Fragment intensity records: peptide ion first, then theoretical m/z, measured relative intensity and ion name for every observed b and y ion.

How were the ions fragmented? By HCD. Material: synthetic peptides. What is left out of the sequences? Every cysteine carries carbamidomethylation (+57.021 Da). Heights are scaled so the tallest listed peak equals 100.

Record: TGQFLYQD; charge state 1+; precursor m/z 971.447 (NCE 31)
159.076 8 b2
262.103 26 y2
287.135 100 b3
425.167 16 y3
434.203 58 b4
547.287 32 b5
710.351 12 b6

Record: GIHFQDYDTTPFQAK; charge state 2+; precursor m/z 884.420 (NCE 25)
147.113 4 y1
218.150 10 y2
308.172 52 b3
346.208 6 y3
455.240 19 b4
493.277 2 y4
583.299 14 b5
590.330 46 y5
691.377 7 y6
698.326 13 b6
775.849 2 b13^2
792.425 15 y7
799.368 100 y13^2
811.368 5 b14^2
855.910 3 y14^2
861.389 9 b7
907.452 9 y8
976.416 12 b8
1070.515 15 y9
1077.464 4 b9
1178.511 23 b10
1185.542 20 y10
1313.601 26 y11
1422.632 5 b12
1460.669 33 y12
1550.691 5 b13
1621.728 3 b14

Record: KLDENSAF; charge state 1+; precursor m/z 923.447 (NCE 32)
166.086 14 y1
242.186 15 b2
357.213 93 b3
486.256 56 b4
600.299 50 b5
687.331 67 b6
758.368 100 b7

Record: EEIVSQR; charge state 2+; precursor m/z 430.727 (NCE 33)
175.119 87 y1
259.092 32 b2
303.178 77 y2
602.362 100 y5
731.405 6 y6

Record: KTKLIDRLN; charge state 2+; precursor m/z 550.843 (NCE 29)
133.061 62 y1
230.150 43 b2
358.245 18 b3
402.246 15 y3
436.272 60 y7^2
471.329 18 b4
484.816 28 b8^2
486.795 75 y8^2
517.273 35 y4
584.413 11 b5
630.357 66 y5
699.440 11 b6
743.441 100 y6
871.536 65 y7
972.584 78 y8